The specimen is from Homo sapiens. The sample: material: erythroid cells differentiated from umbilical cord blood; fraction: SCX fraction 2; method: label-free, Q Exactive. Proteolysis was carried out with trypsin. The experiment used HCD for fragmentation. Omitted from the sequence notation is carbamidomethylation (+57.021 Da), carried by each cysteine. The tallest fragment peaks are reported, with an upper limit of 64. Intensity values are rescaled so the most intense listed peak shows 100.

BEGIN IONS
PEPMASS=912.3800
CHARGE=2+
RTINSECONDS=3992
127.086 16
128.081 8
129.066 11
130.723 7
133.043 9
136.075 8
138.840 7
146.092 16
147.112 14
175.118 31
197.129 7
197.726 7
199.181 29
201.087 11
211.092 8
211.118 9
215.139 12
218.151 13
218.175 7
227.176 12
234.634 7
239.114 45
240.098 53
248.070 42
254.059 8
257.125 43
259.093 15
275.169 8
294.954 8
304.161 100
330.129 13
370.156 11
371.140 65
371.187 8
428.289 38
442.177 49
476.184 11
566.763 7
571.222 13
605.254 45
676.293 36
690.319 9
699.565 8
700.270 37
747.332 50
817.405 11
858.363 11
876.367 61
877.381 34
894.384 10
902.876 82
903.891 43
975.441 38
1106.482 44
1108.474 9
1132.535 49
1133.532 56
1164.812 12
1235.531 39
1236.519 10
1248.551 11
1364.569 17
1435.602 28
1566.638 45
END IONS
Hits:
  QQMAEEMVEAAGEDER selected as M+1, probability 0.90
Mods: none | Theoretical neutral mass: 1821.7509 Da | Matched intensity: 63% | Protein's organism: Homo sapiens | Residues the ladder does not order: G12-D14
Fragment assignments: y2+ (304.16); precursor-H2O++ (902.88); b3-NH3+ (371.14); y8+ (876.37); b2-NH3+ (240.10); y7+ (747.33); b4-NH3+ (442.18); b2-H2O+ (239.11); y14+ (1566.64); y5+ (605.25); y10+ (1106.48); b2+ (257.13); y11+ (1235.53); y9+ (975.44); b6-NH3+ (700.27); y6+ (676.29); y1+ (175.12); y13+ (1435.60); y12+ (1364.57); internal EE (259.09); internal AEE (330.13); b5-NH3+ (571.22); internal AG (129.07); internal AE (201.09); b3-H2O+ (370.16); y8-H2O+ (858.36)